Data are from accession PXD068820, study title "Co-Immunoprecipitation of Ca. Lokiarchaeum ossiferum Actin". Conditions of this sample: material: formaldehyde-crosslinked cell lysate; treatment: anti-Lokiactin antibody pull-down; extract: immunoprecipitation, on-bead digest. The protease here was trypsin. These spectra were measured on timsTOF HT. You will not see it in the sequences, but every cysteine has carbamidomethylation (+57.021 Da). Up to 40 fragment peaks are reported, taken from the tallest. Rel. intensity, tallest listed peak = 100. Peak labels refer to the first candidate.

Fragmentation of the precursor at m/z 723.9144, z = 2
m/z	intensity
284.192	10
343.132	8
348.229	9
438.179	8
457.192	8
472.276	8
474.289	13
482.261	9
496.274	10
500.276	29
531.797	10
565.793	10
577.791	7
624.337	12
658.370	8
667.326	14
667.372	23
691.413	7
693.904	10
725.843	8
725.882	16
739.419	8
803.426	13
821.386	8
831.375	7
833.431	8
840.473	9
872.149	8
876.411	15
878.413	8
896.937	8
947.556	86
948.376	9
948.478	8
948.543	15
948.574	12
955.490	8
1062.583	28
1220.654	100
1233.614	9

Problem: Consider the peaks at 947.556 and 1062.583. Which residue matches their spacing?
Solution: Gap: 115.027 | Match: aspartate (D) | Residue mass: 115.027

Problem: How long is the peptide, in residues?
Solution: Number of residues: 13.

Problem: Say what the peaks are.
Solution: 496.274 y4; 624.337 y5 +Q; 947.556 y8 +PLL; 474.289 y8++; 1062.583 y9 +D; 531.797 y9++; 1220.654 y11 +GT; 667.372 y12++ +I; 284.192 b3 +LIG; 500.276 b5 +TD; 658.370 y12-H2O++; 482.261 b5-H2O; 472.276 a5

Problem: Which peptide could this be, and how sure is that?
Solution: LIGTDPLLQSYVK [0.99]

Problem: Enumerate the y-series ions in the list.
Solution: y4, y5, y8, y9, y11 and y12.

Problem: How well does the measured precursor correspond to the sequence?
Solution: From the calculated m/z, 723.9138, an error of +0.9 ppm follows.

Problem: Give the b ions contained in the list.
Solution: b3 and b5.

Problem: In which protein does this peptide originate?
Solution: beta-galactosidase (NEF87_002912, A0ABY6HW91), residues 268 to 280.